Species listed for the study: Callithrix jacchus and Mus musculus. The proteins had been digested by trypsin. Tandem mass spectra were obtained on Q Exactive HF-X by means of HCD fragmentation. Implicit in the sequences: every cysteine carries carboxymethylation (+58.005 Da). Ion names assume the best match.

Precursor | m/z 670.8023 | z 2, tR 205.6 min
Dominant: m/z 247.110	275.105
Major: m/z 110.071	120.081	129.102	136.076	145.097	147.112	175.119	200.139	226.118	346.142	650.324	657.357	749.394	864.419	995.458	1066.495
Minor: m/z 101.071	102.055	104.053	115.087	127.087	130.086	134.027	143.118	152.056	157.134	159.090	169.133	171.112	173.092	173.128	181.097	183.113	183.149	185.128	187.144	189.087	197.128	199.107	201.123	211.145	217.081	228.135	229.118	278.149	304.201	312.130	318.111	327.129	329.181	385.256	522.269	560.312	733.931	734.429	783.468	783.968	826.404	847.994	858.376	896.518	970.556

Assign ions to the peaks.
175.119,y1
522.269,y4
650.324,y5
749.394,y6
864.419,y7
995.458,y8
1066.495,y9
275.105,b2
346.142,b3
134.027,a1
247.110,a2
157.134,internal LA-CO
185.128,internal LA
200.139,internal VQ-CO
228.135,internal VQ
318.111,internal AMD
101.071,imm(Q)
102.055,imm(E)
104.053,imm(M)
120.081,imm(F)

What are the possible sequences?
CLAMDVQAFER (confident)